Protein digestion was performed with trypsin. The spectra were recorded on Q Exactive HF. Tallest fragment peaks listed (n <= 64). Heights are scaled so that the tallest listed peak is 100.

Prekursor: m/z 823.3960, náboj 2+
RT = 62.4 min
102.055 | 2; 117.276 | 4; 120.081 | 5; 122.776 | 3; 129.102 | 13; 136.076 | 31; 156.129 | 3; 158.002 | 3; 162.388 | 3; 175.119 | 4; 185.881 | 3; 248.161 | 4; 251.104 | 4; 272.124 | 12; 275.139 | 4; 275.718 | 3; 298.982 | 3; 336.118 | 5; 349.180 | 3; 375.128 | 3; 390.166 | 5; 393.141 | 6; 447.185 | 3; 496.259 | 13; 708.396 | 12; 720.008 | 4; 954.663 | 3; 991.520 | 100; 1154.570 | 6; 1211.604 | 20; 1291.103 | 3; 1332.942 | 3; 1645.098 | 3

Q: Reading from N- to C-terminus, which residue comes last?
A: The residue is arginine (R).

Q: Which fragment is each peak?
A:
991.520	y9+
136.076	imm(Y)
1211.604	y11+
129.102	a2+
496.259	y4+
272.124	b3+
708.396	y6+
1154.570	y10+
393.141	GDYG internal
120.081	imm(F)
336.118	GDY internal
175.119	y1+
349.180	y3+
447.185	YPAD internal

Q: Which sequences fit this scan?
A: VGDYGYPADVLFSSR
Estimated probability: 0.99

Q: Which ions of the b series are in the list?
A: b3.